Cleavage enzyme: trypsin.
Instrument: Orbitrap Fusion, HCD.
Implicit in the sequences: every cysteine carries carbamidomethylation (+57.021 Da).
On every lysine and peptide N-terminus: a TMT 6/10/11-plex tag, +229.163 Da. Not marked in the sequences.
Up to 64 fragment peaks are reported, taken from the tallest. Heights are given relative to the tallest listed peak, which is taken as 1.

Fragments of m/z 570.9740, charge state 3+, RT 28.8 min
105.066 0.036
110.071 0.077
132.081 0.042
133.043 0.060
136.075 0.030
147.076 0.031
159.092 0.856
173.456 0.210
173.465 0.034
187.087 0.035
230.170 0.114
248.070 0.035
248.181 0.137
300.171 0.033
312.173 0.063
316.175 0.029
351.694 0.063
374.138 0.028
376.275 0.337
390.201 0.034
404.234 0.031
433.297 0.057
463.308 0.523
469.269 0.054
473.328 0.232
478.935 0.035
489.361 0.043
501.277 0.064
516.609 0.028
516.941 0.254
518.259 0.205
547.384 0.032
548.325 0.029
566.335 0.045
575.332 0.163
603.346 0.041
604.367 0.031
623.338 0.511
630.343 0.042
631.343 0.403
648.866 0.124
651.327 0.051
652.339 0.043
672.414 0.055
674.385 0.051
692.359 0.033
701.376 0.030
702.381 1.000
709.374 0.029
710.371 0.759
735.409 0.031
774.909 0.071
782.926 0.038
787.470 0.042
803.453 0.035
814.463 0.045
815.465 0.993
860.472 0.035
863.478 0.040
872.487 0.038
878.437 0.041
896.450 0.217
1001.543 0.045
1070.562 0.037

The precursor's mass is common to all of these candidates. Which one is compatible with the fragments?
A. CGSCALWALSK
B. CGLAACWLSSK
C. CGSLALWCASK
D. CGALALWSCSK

Answer: D

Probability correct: 99%
Interpreted peaks:
  376.28 y(1)
  463.31 y(2)
  623.34 y(3)
  312.17 y(3)^2+
  710.37 y(4)
  896.45 y(5)
  390.20 b(1)
  518.26 b(3)
  631.34 b(4)
  702.38 b(5)
  815.47 b(6)
  1001.54 b(7)
  692.36 y(4)-H2O
  878.44 y(5)-H2O
  1070.56 b(8)-H2O
  603.35 a(4)
  674.39 a(5)
  787.47 a(6)
  248.07 SC internal
  300.17 LW internal
  133.04 Imm-C(cam)
  159.09 Imm-W
  230.17 tag ion